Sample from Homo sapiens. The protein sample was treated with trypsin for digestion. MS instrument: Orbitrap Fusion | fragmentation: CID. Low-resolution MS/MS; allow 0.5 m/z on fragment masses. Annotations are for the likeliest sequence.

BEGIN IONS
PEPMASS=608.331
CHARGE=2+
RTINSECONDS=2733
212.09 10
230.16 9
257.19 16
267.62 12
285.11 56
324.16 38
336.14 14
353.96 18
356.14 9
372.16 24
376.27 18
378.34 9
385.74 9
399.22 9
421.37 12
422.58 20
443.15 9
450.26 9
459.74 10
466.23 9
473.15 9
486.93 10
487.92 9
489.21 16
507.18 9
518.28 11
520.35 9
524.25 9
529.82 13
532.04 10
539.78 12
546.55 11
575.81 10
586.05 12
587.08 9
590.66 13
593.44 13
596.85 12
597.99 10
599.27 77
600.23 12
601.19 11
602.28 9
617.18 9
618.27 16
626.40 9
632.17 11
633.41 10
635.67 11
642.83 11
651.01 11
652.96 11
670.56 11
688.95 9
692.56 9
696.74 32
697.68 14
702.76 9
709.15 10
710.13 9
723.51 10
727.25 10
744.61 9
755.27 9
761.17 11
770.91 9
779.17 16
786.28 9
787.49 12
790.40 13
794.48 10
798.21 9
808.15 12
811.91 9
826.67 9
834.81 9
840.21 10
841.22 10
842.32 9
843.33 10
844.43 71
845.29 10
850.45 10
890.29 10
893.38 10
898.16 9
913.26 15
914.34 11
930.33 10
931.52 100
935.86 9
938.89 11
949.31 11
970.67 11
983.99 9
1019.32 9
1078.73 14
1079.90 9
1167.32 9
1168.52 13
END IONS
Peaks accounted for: 257.19 -> a2; 285.11 -> b2; 372.16 -> b3; 376.27 -> y1; 599.27 -> parent-H2O++; 727.25 -> b6; 844.43 -> y5; 845.29 -> y5 13C; 931.52 -> y6; 1078.73 -> y7; 1079.90 -> y7 13C
Sequence: HFSPEELK(+229.16) (prob. 0.98)
PTMs: a TMT 6/10/11-plex tag on K8 | Chemical formula: C53[13C]4H87N12[15N]O16 | Calculated monoisotopic mass: 1214.6498 Da | Explained intensity: 29% | Protein: Alpha-crystallin B chain (CRYAB, P02511)